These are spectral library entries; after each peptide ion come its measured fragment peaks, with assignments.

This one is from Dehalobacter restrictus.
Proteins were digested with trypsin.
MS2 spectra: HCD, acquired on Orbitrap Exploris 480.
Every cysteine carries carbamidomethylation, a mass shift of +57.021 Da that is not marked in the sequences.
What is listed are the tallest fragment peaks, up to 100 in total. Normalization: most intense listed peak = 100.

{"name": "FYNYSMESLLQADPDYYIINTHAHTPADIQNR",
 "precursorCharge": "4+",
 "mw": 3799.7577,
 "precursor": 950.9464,
 "moz": [110.0712, 120.0807, 129.1022, 136.0756, 147.1124, 175.1188, 183.1494, 200.1028, 201.1229, 211.1442, 213.0872, 223.1555, 234.1445, 242.1502, 251.1509, 277.1179, 278.1133, 283.1446, 297.1185, 311.1388, 315.1295, 328.1129, 329.1913, 340.1867, 376.1501, 425.1827, 428.2133, 510.2541, 511.3014, 530.3027, 539.2150, 560.2470, 588.2415, 609.3184, 624.3846, 630.3142, 645.3290, 652.3025, 657.3197, 719.8602, 720.3702, 737.8616, 747.0342, 747.3681, 756.3904, 771.3572, 776.3745, 794.4029, 813.4191, 813.9640, 850.9463, 869.4726, 871.4501, 886.4918, 887.4022, 914.4675, 915.8217, 916.4932, 932.4767, 971.4903, 1004.3872, 1014.0055, 1022.3917, 1028.4020, 1045.5266, 1051.5277, 1061.5474, 1071.5187, 1082.5161, 1083.5201, 1111.0444, 1111.5328, 1117.4690, 1120.0480, 1133.4420, 1134.4429, 1135.4595, 1158.6498, 1159.6511, 1160.6697, 1168.5505, 1175.6252, 1177.5619, 1188.5599, 1200.5177, 1204.5625, 1213.0781, 1228.5759, 1229.5852, 1259.6210, 1268.5966, 1277.6073, 1281.5170, 1360.6626, 1409.5524, 1410.5549, 1416.7821, 1438.7159, 1439.7115, 1474.7163],
 "abundance": [10, 40, 11, 38, 7, 15, 17, 7, 8, 14, 20, 15, 8, 18, 11, 8, 11, 24, 8, 12, 16, 6, 6, 12, 10, 19, 6, 10, 7, 31, 11, 7, 6, 6, 7, 6, 7, 10, 7, 7, 11, 11, 8, 16, 10, 6, 7, 29, 51, 8, 24, 17, 6, 16, 6, 24, 7, 13, 28, 10, 15, 25, 9, 6, 6, 23, 10, 9, 6, 6, 13, 22, 8, 100, 8, 10, 13, 21, 35, 10, 6, 10, 19, 6, 6, 6, 28, 6, 8, 14, 14, 13, 7, 6, 9, 13, 7, 6, 8, 10],
 "ann": ["immonium H", "immonium F", "", "immonium Y", "", "y1", "", "internal QA", "internal SL", "", "internal DP", "", "", "internal LQ", "", "", "internal YN", "a2", "", "b2", "internal QAD", "internal DPD", "", "", "internal PDY", "b3", "internal LQAD", "", "", "y4", "internal PDYY", "a4", "b4", "", "", "y11 2+", "y5", "", "", "", "", "y13 2+", "y19 3+", "y19 3+ 13C", "", "", "", "y14 2+", "y7", "", "y15 2+", "", "", "", "", "y8", "", "", "y16 2+", "", "b8-H2O", "y17 2+", "b8", "", "", "y9", "", "y18 2+", "", "", "y19-H2O 2+", "y19-NH3 2+", "b9-H2O", "y19 2+", "", "", "", "", "", "", "y20-H2O 2+", "", "y20 2+", "", "", "y21-NH3 2+", "y21 2+", "", "", "y11", "y22-NH3 2+", "", "", "y12", "", "", "", "", "", "y13"]}
Confidence: 99%

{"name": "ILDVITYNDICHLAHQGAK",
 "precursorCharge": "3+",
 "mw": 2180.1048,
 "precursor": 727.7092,
 "moz": [110.0713, 120.0808, 129.1023, 130.0863, 136.0757, 143.1179, 147.1129, 157.1337, 159.0916, 171.1129, 173.1286, 175.1190, 185.1648, 186.0874, 187.1079, 187.1446, 197.1286, 199.1806, 200.1394, 201.1236, 215.1031, 215.1393, 225.1238, 227.1756, 228.1346, 229.1185, 239.1762, 242.1506, 243.1341, 244.1657, 249.1602, 260.1976, 271.1521, 279.0978, 282.1205, 284.1974, 310.1154, 328.1853, 342.2027, 371.1599, 391.1702, 395.2029, 408.1404, 423.1995, 467.1925, 468.1790, 485.2025, 504.2531, 517.8039, 540.2880, 596.7978, 598.2867, 611.3265, 664.3329, 682.3333, 710.3598, 744.3329, 753.3306, 761.3497, 762.3526, 764.3607, 773.4125, 787.4451, 814.3853, 823.4406, 836.4025, 845.3831, 851.4457, 870.9301, 871.4296, 872.3773, 873.3809, 880.4534, 882.3801, 883.3769, 891.3929, 912.4476, 912.9506, 928.4356, 934.4437, 944.4540, 955.4271, 977.9789, 978.4797, 981.4442, 982.4443, 988.4088, 989.3987, 1005.4042, 1006.4176, 1021.4982, 1034.6049, 1081.5316, 1149.6331, 1151.4785, 1152.4678, 1168.4823, 1169.4850, 1210.5551, 1282.5712],
 "abundance": [54, 57, 51, 23, 91, 64, 41, 13, 18, 71, 23, 43, 12, 13, 12, 12, 22, 100, 28, 23, 13, 31, 14, 42, 24, 15, 13, 25, 22, 14, 36, 13, 13, 13, 12, 53, 41, 12, 35, 17, 14, 11, 13, 19, 11, 13, 96, 12, 11, 10, 11, 34, 12, 12, 11, 46, 11, 16, 23, 27, 16, 10, 11, 27, 10, 10, 15, 12, 13, 21, 16, 26, 11, 12, 27, 11, 27, 42, 14, 12, 13, 11, 13, 17, 15, 27, 22, 16, 23, 52, 14, 36, 14, 14, 32, 23, 31, 97, 12, 13],
 "ann": ["immonium H", "", "y1-H2O", "y1-NH3", "immonium Y", "", "y1", "", "", "", "", "", "", "", "", "", "", "a2", "y2-H2O", "y2-NH3", "", "", "", "b2", "", "", "", "", "", "", "", "", "", "", "", "", "", "internal LDV", "b3", "", "", "", "", "", "", "", "", "", "", "y5", "", "", "y6", "", "y12 2+", "", "", "", "", "", "", "", "", "y14 2+", "", "", "", "", "y15 2+", "y15 2+ 13C", "", "", "", "", "", "", "", "", "", "", "", "", "y17 2+", "y17 2+ 13C", "", "", "", "", "", "", "y9", "", "", "", "", "", "", "", "", ""]}
Confidence: 99%

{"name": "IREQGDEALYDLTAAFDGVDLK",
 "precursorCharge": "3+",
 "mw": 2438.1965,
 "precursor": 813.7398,
 "moz": [110.0712, 112.5026, 120.0807, 129.1022, 130.0863, 136.0756, 145.0970, 147.1128, 157.1336, 173.0921, 175.0712, 177.0870, 185.1287, 187.1438, 197.1286, 200.1393, 201.0874, 201.1236, 215.1394, 228.1347, 229.1185, 244.1296, 249.1601, 251.1031, 253.1661, 260.1974, 272.1248, 277.1554, 279.0981, 279.1706, 293.1133, 312.1559, 320.1242, 330.1665, 357.2136, 375.2239, 383.1925, 387.1515, 392.1816, 399.2288, 414.6962, 429.1884, 436.2178, 441.2109, 450.2144, 462.2348, 463.2174, 474.2927, 475.2183, 492.7601, 506.7564, 527.2934, 528.2557, 531.3137, 534.2193, 554.2578, 588.2928, 605.2573, 645.8022, 646.3466, 667.3406, 676.2941, 687.3190, 699.3419, 702.4007, 743.8616, 752.8674, 765.3832, 777.3406, 786.3351, 787.4824, 793.4091, 815.4794, 823.4684, 828.3840, 851.4783, 864.4459, 871.4261, 881.4072, 894.5053, 899.4212, 935.4827, 984.5116, 1012.5056, 1036.5314, 1046.5226, 1057.5690, 1068.5171, 1136.6093, 1147.5731, 1149.6123, 1175.5692, 1220.6321, 1246.6229, 1249.6957, 1264.6416, 1290.5959, 1349.6738, 1403.6824, 1427.7067],
 "abundance": [3, 4, 12, 9, 5, 97, 6, 14, 4, 8, 5, 5, 4, 4, 6, 5, 6, 13, 7, 5, 6, 5, 5, 3, 3, 21, 6, 4, 21, 3, 3, 11, 3, 6, 3, 23, 4, 8, 15, 3, 6, 6, 4, 3, 18, 3, 4, 4, 9, 6, 8, 5, 11, 35, 8, 7, 3, 6, 13, 23, 4, 6, 3, 16, 5, 7, 7, 4, 5, 4, 17, 45, 23, 4, 28, 4, 61, 8, 3, 6, 100, 53, 22, 88, 51, 3, 15, 3, 12, 5, 11, 19, 5, 4, 7, 13, 59, 13, 6, 5],
 "ann": ["", "", "immonium F", "y1-H2O", "y1-NH3", "immonium Y", "internal TA-CO", "y1", "internal AL-CO", "internal TA", "", "", "internal AL", "internal LT-CO", "internal LT-H2O", "", "internal EA", "internal DL-CO", "internal LT", "", "internal DL", "internal TAA", "internal LY-CO", "internal YD-CO", "b2-NH3", "y2", "internal DGV", "internal LY", "internal YD", "", "", "internal DLT-H2O", "internal FDG", "internal DLT", "y3-H2O", "y3", "", "internal DGVD", "internal LYD", "", "b7 2+", "", "", "b8-H2O 2+", "b8 2+", "", "internal ALYD", "y4", "", "", "b9 2+", "b4", "", "y5", "", "", "b10 2+", "", "b11 2+", "y6", "", "", "", "b6", "", "b13-H2O 2+", "b13 2+", "", "", "", "", "y7", "", "", "b7", "", "y8", "a8", "b8-H2O", "", "b8", "y9", "a9", "b9", "y10", "", "", "", "", "a10", "y11", "b10", "", "y12-H2O", "", "y12", "b11", "", "b12", "y13"]}
Confidence: 99%

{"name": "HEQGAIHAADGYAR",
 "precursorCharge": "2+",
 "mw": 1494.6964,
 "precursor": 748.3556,
 "moz": [110.0712, 110.0761, 112.0869, 122.3958, 136.6251, 138.0661, 147.1124, 158.0926, 175.1189, 176.0818, 185.1651, 194.0925, 209.1031, 221.1037, 222.0873, 229.1299, 239.1141, 240.0981, 246.1558, 249.0985, 250.0821, 257.1243, 258.1090, 258.1451, 267.1091, 297.1193, 315.1299, 340.1609, 342.1195, 359.1453, 360.1296, 368.1555, 377.1566, 377.1874, 378.1646, 386.1668, 395.1674, 430.7041, 449.2116, 452.1886, 466.2406, 487.2457, 490.2399, 495.2307, 499.2514, 505.2152, 506.1998, 507.2669, 515.7368, 523.2252, 523.2730, 544.2493, 551.2750, 581.2672, 590.3062, 606.2988, 606.7929, 608.3142, 611.7832, 615.3055, 618.2993, 619.2836, 625.7827, 636.3090, 652.3040, 661.8028, 662.3067, 670.8191, 679.8254, 707.3455, 708.8423, 723.3415, 728.3415, 730.3490, 730.8393, 739.3500, 739.8485, 745.3729, 773.3682, 800.3728, 816.4100, 843.3735, 844.4016, 860.4000, 915.4403, 973.4840, 1030.4711, 1044.5203, 1084.5154, 1101.5425, 1195.5565, 1211.5908, 1212.5771, 1229.6012, 1250.5602, 1321.5862, 1323.6049, 1340.6376, 1358.6445, 1369.6189],
 "abundance": [95, 2, 2, 3, 3, 5, 2, 2, 17, 2, 4, 4, 2, 9, 2, 3, 39, 2, 4, 23, 4, 3, 3, 2, 96, 5, 2, 2, 2, 3, 5, 2, 44, 2, 6, 5, 15, 11, 2, 8, 100, 2, 5, 12, 2, 2, 3, 3, 2, 30, 2, 4, 4, 10, 2, 9, 24, 13, 4, 8, 4, 3, 2, 30, 24, 2, 4, 15, 20, 2, 3, 45, 2, 7, 11, 11, 13, 7, 11, 2, 3, 4, 8, 85, 4, 31, 18, 13, 2, 59, 2, 8, 22, 79, 2, 2, 3, 4, 29, 3],
 "ann": ["immonium H", "", "immonium R-NH3", "", "", "", "", "y1-NH3", "y1", "", "", "", "internal HA", "", "", "y2-NH3", "a2", "internal EQ-H2O", "y2", "b2-H2O", "", "internal QGA", "internal EQ", "", "b2", "internal EQG-H2O", "internal EQG", "", "", "", "", "", "b3-H2O", "", "", "internal EQGA", "b3", "y8 2+", "y4-NH3", "b4", "y4", "y9 2+", "", "a5", "", "b5-H2O", "b5-NH3", "", "b10 2+", "b5", "", "b11 2+", "y11 2+", "y5", "", "y12-H2O 2+", "y12-NH3 2+", "a6", "", "y12 2+", "b6-H2O", "b6-NH3", "b12 2+", "b6", "y6", "", "", "y13-H2O 2+", "y13 2+", "", "", "y7", "", "", "", "precursor-H2O 2+", "precursor-NH3 2+", "a7", "b7", "", "a8", "y8-NH3", "b8", "y8", "b9", "y9", "b10", "y10", "y11-NH3", "y11", "", "y12-H2O", "y12-NH3", "y12", "b12", "b13", "", "y13-H2O", "y13", ""]}
Confidence: 99%

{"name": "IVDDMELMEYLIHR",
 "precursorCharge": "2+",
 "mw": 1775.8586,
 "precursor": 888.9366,
 "moz": [110.0712, 119.3996, 120.0806, 133.7383, 136.0758, 175.1190, 185.1648, 201.0867, 213.1600, 215.1030, 215.1391, 219.0798, 223.1809, 231.0615, 243.1340, 247.0751, 251.1757, 252.1462, 261.0909, 294.1675, 295.1514, 312.1781, 328.1868, 330.1297, 362.1017, 374.1743, 376.1172, 383.1801, 385.1708, 385.2184, 386.2023, 392.1809, 403.2298, 408.2352, 418.6983, 425.2619, 433.1740, 443.2139, 461.1702, 463.1481, 473.1333, 475.1858, 481.2256, 483.2200, 489.2012, 491.1441, 498.2559, 502.2985, 527.2348, 528.2449, 537.2372, 537.7936, 538.3454, 546.2586, 572.2014, 572.2560, 574.2537, 576.2332, 586.2161, 590.2127, 604.2281, 617.3255, 631.2948, 658.2751, 666.2834, 667.8327, 675.2994, 685.2814, 701.4093, 703.2963, 717.3174, 730.4111, 735.2692, 765.3527, 782.8601, 812.4430, 816.3825, 830.4517, 834.3371, 836.3923, 864.3106, 893.4722, 944.4681, 947.4173, 961.4919, 965.4333, 1027.3757, 1057.5544, 1074.5760, 1078.5114, 1107.5770, 1185.6090, 1203.6188, 1270.6307, 1334.6583, 1449.6876, 1546.7102, 1547.6993, 1564.7133, 1663.7836],
 "abundance": [4, 3, 2, 2, 5, 34, 88, 3, 37, 3, 4, 3, 3, 4, 3, 4, 5, 3, 12, 3, 6, 35, 11, 19, 14, 10, 8, 4, 4, 2, 3, 2, 2, 3, 3, 27, 3, 30, 6, 2, 4, 5, 2, 2, 6, 22, 12, 3, 2, 3, 3, 3, 22, 3, 2, 2, 6, 3, 4, 12, 19, 4, 2, 3, 6, 3, 3, 4, 45, 16, 4, 3, 4, 6, 4, 4, 5, 59, 3, 2, 3, 4, 5, 2, 100, 8, 3, 3, 83, 2, 3, 7, 67, 2, 26, 19, 3, 6, 60, 5],
 "ann": ["immonium H", "", "", "", "immonium Y", "y1", "a2", "", "b2", "internal VD", "internal EL-CO", "internal DM-CO", "", "internal DD", "internal EL", "internal DM", "", "", "internal ME", "y2-H2O", "y2-NH3", "y2", "b3", "internal VDD", "internal DDM", "internal MEL", "internal DME", "", "", "", "", "", "", "y3-NH3", "", "y3", "", "b4", "internal VDDM", "", "", "", "", "", "internal DMEL", "internal DDME", "", "", "", "", "internal LMEY", "y8 2+", "y4", "a5", "", "", "b5", "", "", "", "", "", "", "", "", "y10 2+", "a6", "b6-H2O", "y5", "b6", "", "", "", "", "y12 2+", "y6-H2O", "b7", "y6", "", "", "", "", "y7-NH3", "b8", "y7", "", "", "y8-NH3", "y8", "", "", "y9-H2O", "y9", "", "y10", "y11", "y12-H2O", "y12-NH3", "y12", "y13"]}
Confidence: 99%